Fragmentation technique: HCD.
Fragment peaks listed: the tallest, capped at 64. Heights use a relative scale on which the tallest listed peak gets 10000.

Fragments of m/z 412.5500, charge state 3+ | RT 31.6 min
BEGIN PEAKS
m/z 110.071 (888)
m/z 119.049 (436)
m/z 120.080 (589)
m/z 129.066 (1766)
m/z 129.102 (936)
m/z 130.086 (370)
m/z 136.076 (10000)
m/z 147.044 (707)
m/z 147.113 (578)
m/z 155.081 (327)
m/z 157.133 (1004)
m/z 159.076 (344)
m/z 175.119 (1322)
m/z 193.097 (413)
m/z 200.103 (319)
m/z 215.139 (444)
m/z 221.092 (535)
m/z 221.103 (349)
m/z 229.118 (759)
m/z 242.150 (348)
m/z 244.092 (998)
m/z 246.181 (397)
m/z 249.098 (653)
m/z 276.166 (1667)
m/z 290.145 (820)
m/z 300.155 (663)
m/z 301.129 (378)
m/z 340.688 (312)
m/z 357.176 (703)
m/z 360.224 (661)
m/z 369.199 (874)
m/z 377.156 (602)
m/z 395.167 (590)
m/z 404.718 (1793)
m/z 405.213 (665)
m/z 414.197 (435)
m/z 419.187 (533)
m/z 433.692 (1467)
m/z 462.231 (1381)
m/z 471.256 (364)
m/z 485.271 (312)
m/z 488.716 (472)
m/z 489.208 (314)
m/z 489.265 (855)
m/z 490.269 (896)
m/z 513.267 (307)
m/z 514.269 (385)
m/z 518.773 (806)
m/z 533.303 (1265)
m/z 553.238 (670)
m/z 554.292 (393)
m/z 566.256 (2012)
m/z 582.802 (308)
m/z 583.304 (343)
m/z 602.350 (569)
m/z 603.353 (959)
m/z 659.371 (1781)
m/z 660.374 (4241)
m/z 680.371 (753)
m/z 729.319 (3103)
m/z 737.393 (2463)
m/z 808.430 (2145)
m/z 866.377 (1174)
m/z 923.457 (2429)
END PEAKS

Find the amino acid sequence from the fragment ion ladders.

Precursor m/z 412.5500, charge 3+, neutral mass 1234.628 Da.

Reading from the C-terminal end, the y series starts at water plus a proton (19.018):
y1 175.119: +156.101 = R
y2 276.166: +101.047 = T
y3 405.213: +129.047 = E
y4 533.303: +128.090 = K
y5 680.371: +147.068 = F
y6 737.393: +57.022 = G
y7 808.430: +71.037 = A
y8 923.457: +115.027 = tentatively D
Gap between the last y ion and the whole peptide (MH+): 312.18 = a stretch of undetermined residues

b ladder, starting at 1.007 for a proton, read from the N-terminus:
b(n) 129.066: +128.059 = maybe Q, or A + G; order not shown
b(n) 200.103: +71.037 = A

Given the precursor mass, the b ion at 200.103 and the y ion at 923.457 break bonds that are 113.08 apart: L/I

From these steps alone: <128.059>AL<115.027>AGFKETR. L = Leu or Ile.

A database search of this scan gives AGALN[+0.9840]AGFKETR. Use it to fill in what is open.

- AG: calculated 128.059, observed 128.059
- N[+0.9840]: calculated 115.027, observed 115.027
Total: 1234.631 Da calculated, 1234.628 Da from the precursor.

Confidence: 99%
Assignments: 737.393 y6, 923.457 y8, 808.430 y7, 404.718 y7(2+), 129.066 b2, 276.166 y2, 462.231 y8(2+), 175.119 y1, 533.303 y4, 244.092 int(N[+0.9840]AG), 369.199 y6(2+), 518.773 y9(2+), 680.371 y5, 357.176 int(GALN[+0.9840]), 405.213 y3, 300.155 int(ALN[+0.9840]), 120.080 immonium F, 554.292 y10(2+), 242.150 int(GAL), 583.304 y11(2+) iso1, 200.103 b3, 340.688 y5(2+), 582.802 y11(2+)